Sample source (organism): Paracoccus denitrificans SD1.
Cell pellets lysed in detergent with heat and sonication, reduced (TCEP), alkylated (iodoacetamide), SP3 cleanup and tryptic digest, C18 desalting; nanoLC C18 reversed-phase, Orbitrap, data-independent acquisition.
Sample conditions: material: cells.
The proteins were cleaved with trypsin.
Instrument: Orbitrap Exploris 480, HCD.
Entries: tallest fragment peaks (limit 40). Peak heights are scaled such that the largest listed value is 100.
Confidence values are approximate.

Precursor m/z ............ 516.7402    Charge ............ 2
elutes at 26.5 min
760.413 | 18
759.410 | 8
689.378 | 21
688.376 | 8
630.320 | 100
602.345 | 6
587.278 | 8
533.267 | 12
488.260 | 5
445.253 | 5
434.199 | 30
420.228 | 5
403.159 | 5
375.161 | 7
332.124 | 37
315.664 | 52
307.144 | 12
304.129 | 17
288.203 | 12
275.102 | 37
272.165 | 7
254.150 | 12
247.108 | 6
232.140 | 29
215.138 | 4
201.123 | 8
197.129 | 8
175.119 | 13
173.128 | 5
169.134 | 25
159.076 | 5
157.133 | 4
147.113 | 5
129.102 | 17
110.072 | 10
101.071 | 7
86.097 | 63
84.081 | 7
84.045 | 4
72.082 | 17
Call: (pyro)-QYGAPVSDGR 99%
Modified residues: cyclisation to pyroglutamate on the N-terminus | Molecular formula: C44H65N13O16 | Mass error: -1.3 ppm | Explained intensity: 60% | Backbone bonds with an ion: 7 of 9 | Protein match: Succinate--CoA ligase [ADP-forming] subunit beta (sucC, A1AZH7) | Position in protein: 14-23 | Taxon: Paracoccus denitrificans
Explained peaks: imm. V = 72.08; a1 = 84.05; imm. Q = 101.07; internal PV-CO = 169.13; y1 = 175.12; internal PV = 197.13; y2 = 232.14; a2 = 247.11; b2 = 275.10; a3 = 304.13; y6^2+ = 315.66; b3 = 332.12; b4 = 403.16; y4 = 434.20; y5 = 533.27; y6 = 630.32